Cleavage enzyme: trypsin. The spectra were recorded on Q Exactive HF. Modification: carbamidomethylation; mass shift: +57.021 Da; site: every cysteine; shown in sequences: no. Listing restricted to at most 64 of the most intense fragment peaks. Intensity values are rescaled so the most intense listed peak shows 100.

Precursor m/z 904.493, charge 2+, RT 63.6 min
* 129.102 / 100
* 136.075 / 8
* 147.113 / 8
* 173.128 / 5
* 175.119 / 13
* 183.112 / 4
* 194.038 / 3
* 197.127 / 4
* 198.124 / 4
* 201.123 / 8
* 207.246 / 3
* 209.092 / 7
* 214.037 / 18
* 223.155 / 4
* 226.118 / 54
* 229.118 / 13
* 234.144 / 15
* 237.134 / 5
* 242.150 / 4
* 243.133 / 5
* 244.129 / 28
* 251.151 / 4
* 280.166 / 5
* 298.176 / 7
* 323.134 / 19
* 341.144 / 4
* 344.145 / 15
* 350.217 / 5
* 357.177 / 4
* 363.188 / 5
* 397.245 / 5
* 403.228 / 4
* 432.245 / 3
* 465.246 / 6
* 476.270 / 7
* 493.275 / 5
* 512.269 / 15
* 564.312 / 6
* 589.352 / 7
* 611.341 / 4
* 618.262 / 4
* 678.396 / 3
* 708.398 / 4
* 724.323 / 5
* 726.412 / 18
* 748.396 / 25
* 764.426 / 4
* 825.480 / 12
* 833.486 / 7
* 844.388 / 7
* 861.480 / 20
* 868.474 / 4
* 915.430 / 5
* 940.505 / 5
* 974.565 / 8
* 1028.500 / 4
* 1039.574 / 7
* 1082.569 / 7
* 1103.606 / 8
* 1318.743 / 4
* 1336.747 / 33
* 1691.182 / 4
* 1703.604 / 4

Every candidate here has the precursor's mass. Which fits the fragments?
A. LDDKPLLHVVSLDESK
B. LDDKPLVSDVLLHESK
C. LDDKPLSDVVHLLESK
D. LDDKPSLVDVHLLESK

(D)
The matched b and y ions number 6 for A, 11 for B, 12 for C and 14 for D.

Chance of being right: 99%
Peak identities: 129.102 [y1-18], 147.113 [y1], 201.123 [a2], 229.118 [b2], 234.144 [y2], 280.166 [internal PSL-18], 298.176 [internal PSL], 344.145 [b3], 350.217 [internal VHL], 363.188 [y3], 397.245 [internal PSLV], 465.246 [internal DVHL], 476.270 [y4], 493.275 [internal HLLE], 512.269 [internal PSLVD], 589.352 [y5], 611.341 [y11-18^2], 708.398 [y6-18], 726.412 [y6], 825.480 [y7], 868.474 [b8], 940.505 [y8], 1039.574 [y9], 1082.569 [b10], 1318.743 [y12-18], 1336.747 [y12]